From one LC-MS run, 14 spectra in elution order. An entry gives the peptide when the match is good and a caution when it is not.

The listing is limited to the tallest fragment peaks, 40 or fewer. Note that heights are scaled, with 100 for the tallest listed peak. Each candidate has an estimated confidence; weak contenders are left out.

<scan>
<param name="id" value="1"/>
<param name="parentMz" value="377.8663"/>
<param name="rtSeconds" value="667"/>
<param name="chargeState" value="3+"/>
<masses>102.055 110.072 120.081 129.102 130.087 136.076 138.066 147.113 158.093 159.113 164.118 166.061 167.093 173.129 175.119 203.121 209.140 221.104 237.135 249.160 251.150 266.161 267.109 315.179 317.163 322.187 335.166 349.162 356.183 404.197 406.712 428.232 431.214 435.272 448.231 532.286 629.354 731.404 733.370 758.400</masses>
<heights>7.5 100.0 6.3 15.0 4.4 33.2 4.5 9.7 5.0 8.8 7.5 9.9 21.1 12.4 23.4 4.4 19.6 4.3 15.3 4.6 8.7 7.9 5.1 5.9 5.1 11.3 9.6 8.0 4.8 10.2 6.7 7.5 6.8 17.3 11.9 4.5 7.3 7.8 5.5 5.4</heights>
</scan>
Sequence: HVHEH[+57.0215]LFR
Probability correct: 75%
Neutral mass: 1130.577 Da
Interpreted peaks:
  102.055 imm(E)
  110.072 imm(H)
  120.081 imm(F)
  158.093 y(1)-NH3
  175.119 y(1)
  209.140 a(2)
  237.135 b(2)
  267.109 internal-HE
  315.179 y(4)++
  322.187 y(2)
  349.162 b(5)++
  356.183 b(3)-H2O
  435.272 y(3)
  448.231 y(6)++
  629.354 y(4)
  758.400 y(5)

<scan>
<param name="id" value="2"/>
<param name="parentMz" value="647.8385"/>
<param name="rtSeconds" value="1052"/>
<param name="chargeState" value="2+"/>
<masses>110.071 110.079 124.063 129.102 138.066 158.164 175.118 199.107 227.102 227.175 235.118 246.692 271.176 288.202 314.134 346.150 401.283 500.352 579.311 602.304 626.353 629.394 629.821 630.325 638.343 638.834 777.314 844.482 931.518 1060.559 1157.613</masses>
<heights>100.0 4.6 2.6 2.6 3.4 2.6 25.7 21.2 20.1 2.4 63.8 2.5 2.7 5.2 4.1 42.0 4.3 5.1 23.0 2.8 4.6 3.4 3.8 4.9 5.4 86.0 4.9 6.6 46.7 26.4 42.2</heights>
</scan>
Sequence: HPESSQQ[+0.9840]VILR
Probability correct: 95%
Share of listed intensity explained: 93%
Neutral mass: 1293.662 Da
Interpreted peaks:
  110.071 imm(H)
  175.118 y(1)
  199.107 internal-PE-CO
  227.102 internal-PE
  227.175 internal-IL
  235.118 b(2)
  271.176 y(2)-NH3
  288.202 y(2)
  314.134 internal-PES
  346.150 b(3)-H2O
  401.283 y(3)
  500.352 y(4)
  579.311 y(10)++
  629.394 y(5)
  638.834 precursor-H2O++
  777.314 b(7)-H2O
  844.482 y(7)
  931.518 y(8)
  1060.559 y(9)
  1157.613 y(10)

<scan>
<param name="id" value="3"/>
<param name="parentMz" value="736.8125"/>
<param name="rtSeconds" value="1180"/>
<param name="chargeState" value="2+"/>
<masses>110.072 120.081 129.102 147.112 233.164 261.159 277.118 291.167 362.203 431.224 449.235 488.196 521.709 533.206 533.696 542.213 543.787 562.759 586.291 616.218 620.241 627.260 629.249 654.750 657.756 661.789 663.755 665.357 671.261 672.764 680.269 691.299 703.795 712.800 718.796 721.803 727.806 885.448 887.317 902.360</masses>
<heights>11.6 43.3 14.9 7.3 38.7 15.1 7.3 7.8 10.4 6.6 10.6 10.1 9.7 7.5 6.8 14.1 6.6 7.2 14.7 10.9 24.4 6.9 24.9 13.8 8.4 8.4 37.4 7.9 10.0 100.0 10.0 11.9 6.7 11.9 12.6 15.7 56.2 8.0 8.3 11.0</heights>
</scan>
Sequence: IFEC[+57.0215]AVEHSAGSK + a calcium ion in place of two protons (+37.947 Da) (site open)
Probability correct: 90%
Neutral mass: 1471.610 Da
Interpreted peaks:
  110.072 imm(H)
  120.081 imm(F)
  129.102 y(1)-H2O
  147.112 y(1)
  233.164 a(2)
  261.159 b(2)
  291.167 y(3)
  362.203 y(4)
  431.224 y(5)-H2O
  449.235 y(5)
  586.291 y(6)
  620.241 b(11)++
  654.750 b(12)-H2O++
  663.755 b(12)++
  671.261 y(12)-H2O++
  680.269 y(12)++
  727.806 precursor-H2O++
  885.448 y(9)
  887.317 b(7)

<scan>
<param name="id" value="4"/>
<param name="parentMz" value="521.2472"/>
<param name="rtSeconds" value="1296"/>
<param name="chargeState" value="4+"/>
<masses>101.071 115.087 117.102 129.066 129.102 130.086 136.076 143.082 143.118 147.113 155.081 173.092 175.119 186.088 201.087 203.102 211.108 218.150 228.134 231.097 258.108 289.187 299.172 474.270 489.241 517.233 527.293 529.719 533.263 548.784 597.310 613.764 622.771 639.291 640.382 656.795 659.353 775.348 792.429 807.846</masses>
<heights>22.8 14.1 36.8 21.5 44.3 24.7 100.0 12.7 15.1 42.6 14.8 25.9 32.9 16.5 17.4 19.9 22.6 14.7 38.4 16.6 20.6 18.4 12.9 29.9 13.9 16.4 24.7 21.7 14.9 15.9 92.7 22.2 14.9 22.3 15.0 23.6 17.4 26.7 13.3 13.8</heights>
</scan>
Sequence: VQAAVGPM[+15.9949]TESLGQGQGQAAK plus a potassium ion in place of a proton (+37.956 Da), site not determined
Probability correct: 35%
Neutral mass: 2080.960 Da
Interpreted peaks:
  101.071 imm(Q)
  129.102 y(1)-H2O
  130.086 y(1)-NH3
  147.113 y(1)
  211.108 b(2)-NH3
  218.150 y(2)
  228.134 b(2)
  289.187 y(3)
  299.172 b(3)
  474.270 y(5)
  656.795 y(13)++
  659.353 y(7)

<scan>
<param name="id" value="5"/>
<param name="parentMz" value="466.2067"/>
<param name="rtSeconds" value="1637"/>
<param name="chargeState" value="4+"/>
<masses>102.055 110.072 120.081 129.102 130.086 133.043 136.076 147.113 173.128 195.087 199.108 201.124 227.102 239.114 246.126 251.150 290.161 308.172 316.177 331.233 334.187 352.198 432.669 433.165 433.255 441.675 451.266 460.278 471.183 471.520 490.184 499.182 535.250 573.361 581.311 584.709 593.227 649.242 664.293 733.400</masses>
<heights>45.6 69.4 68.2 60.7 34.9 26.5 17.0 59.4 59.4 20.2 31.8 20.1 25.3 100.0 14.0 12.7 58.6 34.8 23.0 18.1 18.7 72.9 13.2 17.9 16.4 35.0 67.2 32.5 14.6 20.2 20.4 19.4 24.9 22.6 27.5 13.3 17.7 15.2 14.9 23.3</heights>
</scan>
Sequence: HTIVPESTDGNGPDWAK with a calcium ion in place of two protons (+37.947 Da); the site is not settled
Probability correct: 40%
Neutral mass: 1860.798 Da
Interpreted peaks:
  102.055 imm(E)
  110.072 imm(H)
  129.102 y(1)-H2O
  130.086 y(1)-NH3
  147.113 y(1)
  199.108 internal-PE-CO
  201.124 y(2)-NH3
  227.102 internal-PE
  239.114 b(2)
  334.187 b(3)-H2O
  352.198 b(3)
  432.669 y(8)-H2O++
  433.165 y(8)-NH3++
  433.255 b(4)-H2O
  441.675 y(8)++
  451.266 b(4)
  490.184 y(9)-H2O++
  584.709 y(11)-NH3++
  593.227 y(11)++

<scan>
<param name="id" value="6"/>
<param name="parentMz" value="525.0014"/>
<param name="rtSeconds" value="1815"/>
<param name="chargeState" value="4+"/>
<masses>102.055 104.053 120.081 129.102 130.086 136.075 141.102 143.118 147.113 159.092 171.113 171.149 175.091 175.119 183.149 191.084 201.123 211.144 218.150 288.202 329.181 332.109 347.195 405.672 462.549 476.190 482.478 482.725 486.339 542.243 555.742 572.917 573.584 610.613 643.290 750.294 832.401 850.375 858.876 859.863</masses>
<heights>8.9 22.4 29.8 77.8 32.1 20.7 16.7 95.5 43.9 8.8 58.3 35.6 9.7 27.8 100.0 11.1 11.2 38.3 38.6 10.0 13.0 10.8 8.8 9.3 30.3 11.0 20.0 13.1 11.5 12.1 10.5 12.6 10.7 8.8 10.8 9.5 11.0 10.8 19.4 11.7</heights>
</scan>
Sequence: no reliable match
Neutral mass: 2095.976 Da

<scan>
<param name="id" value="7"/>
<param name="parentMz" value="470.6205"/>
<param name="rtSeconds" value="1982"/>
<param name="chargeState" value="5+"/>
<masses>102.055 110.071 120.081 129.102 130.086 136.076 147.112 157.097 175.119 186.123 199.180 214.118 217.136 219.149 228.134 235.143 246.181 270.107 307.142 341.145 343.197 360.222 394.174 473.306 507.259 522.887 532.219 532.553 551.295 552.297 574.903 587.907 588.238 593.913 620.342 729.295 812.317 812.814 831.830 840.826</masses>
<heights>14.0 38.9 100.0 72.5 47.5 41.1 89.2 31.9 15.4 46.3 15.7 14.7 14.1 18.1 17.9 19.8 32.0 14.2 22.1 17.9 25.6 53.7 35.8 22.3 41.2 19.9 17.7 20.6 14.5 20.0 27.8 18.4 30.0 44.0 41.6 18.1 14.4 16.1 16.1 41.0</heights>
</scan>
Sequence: VGSNENIFVESQDHAGGPLNVK plus a calcium ion in place of two protons (+37.947 Da), site not determined
Probability correct: 40%
Neutral mass: 2348.066 Da
Interpreted peaks:
  102.055 imm(E)
  110.071 imm(H)
  120.081 imm(F)
  129.102 a(2)
  130.086 y(1)-NH3
  147.112 y(1)
  157.097 b(2)
  186.123 internal-NV-CO
  214.118 internal-NV
  228.134 internal-NI
  246.181 y(2)
  341.145 b(4)-NH3
  343.197 y(3)-NH3
  360.222 y(3)
  473.306 y(4)

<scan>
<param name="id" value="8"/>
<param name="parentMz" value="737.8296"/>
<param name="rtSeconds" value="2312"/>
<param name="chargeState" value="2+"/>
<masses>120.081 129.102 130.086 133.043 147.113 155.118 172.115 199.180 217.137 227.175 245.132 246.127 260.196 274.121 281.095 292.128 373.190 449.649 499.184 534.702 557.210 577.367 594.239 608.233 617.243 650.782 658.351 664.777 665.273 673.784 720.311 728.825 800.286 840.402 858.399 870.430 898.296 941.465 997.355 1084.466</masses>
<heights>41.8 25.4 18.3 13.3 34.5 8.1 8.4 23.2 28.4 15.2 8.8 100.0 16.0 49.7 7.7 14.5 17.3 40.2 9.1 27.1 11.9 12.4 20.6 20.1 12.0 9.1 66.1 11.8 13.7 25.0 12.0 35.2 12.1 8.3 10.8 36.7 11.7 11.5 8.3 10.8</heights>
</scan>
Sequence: C[+57.0215]LVEDAGDVAFIK + a calcium ion in place of two protons (+37.947 Da) (site open)
Probability correct: 90%
Neutral mass: 1473.645 Da
Interpreted peaks:
  120.081 imm(F)
  129.102 y(1)-H2O
  130.086 y(1)-NH3
  133.043 a(1)
  147.113 y(1)
  246.127 a(2)
  260.196 y(2)
  274.121 b(2)
  373.190 b(3)
  577.367 y(5)
  728.825 precursor-H2O++
  898.296 b(8)
  997.355 b(9)
  1084.466 y(10)-H2O

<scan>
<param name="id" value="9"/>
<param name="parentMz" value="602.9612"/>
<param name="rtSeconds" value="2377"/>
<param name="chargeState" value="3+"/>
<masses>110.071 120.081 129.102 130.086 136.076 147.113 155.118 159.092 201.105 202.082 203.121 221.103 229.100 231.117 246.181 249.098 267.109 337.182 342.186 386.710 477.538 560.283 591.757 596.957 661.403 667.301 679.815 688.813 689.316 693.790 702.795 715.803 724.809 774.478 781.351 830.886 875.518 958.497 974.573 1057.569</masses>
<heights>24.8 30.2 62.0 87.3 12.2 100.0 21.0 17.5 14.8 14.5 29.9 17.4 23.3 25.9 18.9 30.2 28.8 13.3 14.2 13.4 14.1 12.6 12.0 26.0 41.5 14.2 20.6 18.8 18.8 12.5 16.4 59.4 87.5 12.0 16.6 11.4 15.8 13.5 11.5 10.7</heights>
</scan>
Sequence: EHITQTFPNINDLVK with a calcium ion in place of two protons (+37.947 Da) (unlocalised)
Probability correct: 40%
Neutral mass: 1805.862 Da
Interpreted peaks:
  110.071 imm(H)
  120.081 imm(F)
  129.102 y(1)-H2O
  130.086 y(1)-NH3
  147.113 y(1)
  246.181 y(2)
  249.098 b(2)-H2O
  267.109 b(2)
  596.957 precursor-H2O+++
  715.803 b(12)-H2O++
  724.809 b(12)++
  781.351 b(13)++
  830.886 b(14)++

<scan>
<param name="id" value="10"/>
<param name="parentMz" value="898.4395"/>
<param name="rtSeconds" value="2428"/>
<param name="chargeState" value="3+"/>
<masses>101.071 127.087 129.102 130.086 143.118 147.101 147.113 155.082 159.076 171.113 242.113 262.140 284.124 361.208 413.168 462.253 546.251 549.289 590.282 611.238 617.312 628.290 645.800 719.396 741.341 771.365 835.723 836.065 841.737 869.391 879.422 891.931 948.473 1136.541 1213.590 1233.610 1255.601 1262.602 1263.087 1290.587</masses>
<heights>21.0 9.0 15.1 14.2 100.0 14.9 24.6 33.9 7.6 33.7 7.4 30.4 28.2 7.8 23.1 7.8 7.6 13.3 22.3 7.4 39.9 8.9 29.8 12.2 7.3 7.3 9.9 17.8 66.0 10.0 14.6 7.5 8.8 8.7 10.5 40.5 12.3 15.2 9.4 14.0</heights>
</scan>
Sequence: unassigned
Neutral mass: 2692.297 Da

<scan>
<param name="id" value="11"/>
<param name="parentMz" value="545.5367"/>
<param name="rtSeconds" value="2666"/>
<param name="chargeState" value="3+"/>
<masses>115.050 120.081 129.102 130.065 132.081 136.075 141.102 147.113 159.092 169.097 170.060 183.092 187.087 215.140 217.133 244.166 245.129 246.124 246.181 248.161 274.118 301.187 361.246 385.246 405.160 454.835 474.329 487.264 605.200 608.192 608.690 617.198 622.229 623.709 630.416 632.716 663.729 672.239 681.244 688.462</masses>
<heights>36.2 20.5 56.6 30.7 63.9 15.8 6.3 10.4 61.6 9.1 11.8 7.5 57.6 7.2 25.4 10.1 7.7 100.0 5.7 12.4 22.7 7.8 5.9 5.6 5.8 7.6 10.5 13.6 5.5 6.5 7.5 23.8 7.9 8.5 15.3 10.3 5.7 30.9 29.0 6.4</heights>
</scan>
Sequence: SWPFC[+57.0215]SDDDWGPK with a potassium ion in place of a proton (+37.956 Da); the site is not settled
Probability correct: 90%
Protein's organism: Salmo salar
Neutral mass: 1633.588 Da
Interpreted peaks:
  120.081 imm(F)
  129.102 y(1)-H2O
  147.113 y(1)
  159.092 imm(W)
  217.133 internal-PF-CO
  244.166 y(2)
  245.129 internal-PF
  246.124 a(2)
  274.118 b(2)
  301.187 y(3)
  405.160 internal-PFC[+57.0215]
  487.264 y(4)
  622.229 y(5)-H2O
  623.709 y(10)-H2O++
  632.716 y(10)++
  672.239 y(11)-H2O++
  681.244 y(11)++

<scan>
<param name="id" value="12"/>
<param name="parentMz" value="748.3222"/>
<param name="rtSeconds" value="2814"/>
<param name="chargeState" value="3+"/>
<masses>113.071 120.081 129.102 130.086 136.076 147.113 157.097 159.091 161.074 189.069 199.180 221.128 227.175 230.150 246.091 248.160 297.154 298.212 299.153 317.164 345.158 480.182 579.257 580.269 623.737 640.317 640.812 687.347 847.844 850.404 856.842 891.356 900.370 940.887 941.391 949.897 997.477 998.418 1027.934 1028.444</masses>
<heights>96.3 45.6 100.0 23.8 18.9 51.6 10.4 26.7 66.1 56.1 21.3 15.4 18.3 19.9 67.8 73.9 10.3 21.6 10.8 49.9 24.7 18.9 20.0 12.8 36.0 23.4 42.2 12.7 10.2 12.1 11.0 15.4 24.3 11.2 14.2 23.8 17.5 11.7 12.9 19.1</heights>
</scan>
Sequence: GMGVVSAFGDTADFSAISEDTK, carrying a potassium ion in place of a proton (+37.956 Da) at an undetermined site
Probability correct: 40%
Neutral mass: 2241.945 Da
Interpreted peaks:
  120.081 imm(F)
  129.102 y(1)-H2O
  130.086 y(1)-NH3
  147.113 y(1)
  157.097 internal-GV
  161.074 a(2)
  189.069 b(2)
  230.150 y(2)-H2O
  246.091 b(3)
  248.160 y(2)
  317.164 a(4)
  345.158 b(4)
  579.257 y(5)
  847.844 y(16)-H2O++
  850.404 y(8)
  856.842 y(16)++
  891.356 y(17)-H2O++
  900.370 y(17)++
  940.887 y(18)-H2O++
  941.391 y(18)-NH3++
  949.897 y(18)++
  997.477 y(9)
  1027.934 y(20)++
  1028.444 y(20)++ isotope

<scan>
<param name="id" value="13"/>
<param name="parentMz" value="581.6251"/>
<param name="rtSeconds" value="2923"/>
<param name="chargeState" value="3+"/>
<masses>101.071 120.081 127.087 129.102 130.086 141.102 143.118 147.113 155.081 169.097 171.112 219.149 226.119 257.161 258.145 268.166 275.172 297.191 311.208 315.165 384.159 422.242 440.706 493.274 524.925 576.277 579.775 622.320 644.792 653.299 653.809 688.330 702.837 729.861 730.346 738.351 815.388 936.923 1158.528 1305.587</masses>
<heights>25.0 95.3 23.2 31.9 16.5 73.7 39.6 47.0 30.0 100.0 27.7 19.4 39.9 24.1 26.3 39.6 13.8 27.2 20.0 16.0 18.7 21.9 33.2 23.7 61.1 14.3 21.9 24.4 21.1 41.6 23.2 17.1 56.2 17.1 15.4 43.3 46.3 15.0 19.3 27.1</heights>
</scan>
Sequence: LGPAVFSADIQEAFQK with a sodium ion in place of a proton (+21.982 Da) (unlocalised)
Probability correct: 90%
Neutral mass: 1741.853 Da
Interpreted peaks:
  101.071 imm(Q)
  120.081 imm(F)
  127.087 internal-GP-CO
  129.102 y(1)-H2O
  130.086 y(1)-NH3
  141.102 internal-PA-CO
  143.118 a(2)
  147.113 y(1)
  155.081 internal-GP
  169.097 internal-PA
  171.112 b(2)
  226.119 internal-GPA
  257.161 y(2)-H2O
  258.145 y(2)-NH3
  268.166 b(3)
  275.172 y(2)
  422.242 y(3)
  493.274 y(4)
  524.925 y(14)+++
  579.775 y(10)++
  622.320 y(5)
  644.792 y(11)-NH3++
  653.299 y(11)++
  702.837 y(12)++
  729.861 y(13)-NH3++
  738.351 y(13)++
  815.388 y(15)++
  1158.528 y(10)
  1305.587 y(11)

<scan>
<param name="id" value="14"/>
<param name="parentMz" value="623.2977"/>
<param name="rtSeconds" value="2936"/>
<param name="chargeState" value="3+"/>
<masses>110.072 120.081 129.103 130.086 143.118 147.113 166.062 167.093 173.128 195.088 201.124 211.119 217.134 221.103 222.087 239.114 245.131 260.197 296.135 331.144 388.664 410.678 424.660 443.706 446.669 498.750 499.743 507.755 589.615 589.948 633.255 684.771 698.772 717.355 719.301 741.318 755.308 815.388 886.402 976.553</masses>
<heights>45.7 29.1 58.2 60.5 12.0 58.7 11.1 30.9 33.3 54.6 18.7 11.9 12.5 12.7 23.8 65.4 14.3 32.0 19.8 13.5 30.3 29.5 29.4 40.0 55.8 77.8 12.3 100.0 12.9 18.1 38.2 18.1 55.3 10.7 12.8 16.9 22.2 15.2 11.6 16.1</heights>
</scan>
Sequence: THGIC[+57.0215]VADPFEMIVLK with a potassium ion in place of a proton (+37.956 Da) (unlocalised)
Probability correct: 90%
Neutral mass: 1866.871 Da
Interpreted peaks:
  110.072 imm(H)
  120.081 imm(F)
  129.103 y(1)-H2O
  130.086 y(1)-NH3
  147.113 y(1)
  167.093 internal-HG-CO
  195.088 internal-HG
  211.119 a(2)
  221.103 b(2)-H2O
  239.114 b(2)
  245.131 internal-MI
  260.197 y(2)
  296.135 b(3)
  331.144 internal-GIC[+57.0215]
  446.669 b(8)++
  589.615 y(15)+++
  589.948 y(15)+++ isotope
  633.255 b(11)++
  698.772 b(12)++
  755.308 b(13)++
  815.388 y(14)++
  976.553 y(8)

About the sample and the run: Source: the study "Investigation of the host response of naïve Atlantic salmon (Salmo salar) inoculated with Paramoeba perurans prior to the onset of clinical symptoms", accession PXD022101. The biological source of the sample is Salmo salar. Naive Atlantic salmon were challenged with the amoeba Paramoeba perurans, the cause of amoebic gill disease, and gill and serum were sampled from unchallenged controls and at 2, 3, 4, 7, 9, 11 and 14 days post-inoculation (four fish per timepoint). Label-free proteomics compared each timepoint with naive controls to characterise the early host immune response. This deposit holds serum runs only. The sample: material: blood serum. The digesting enzyme was trypsin. Fragmentation: HCD; instrument: Q Exactive.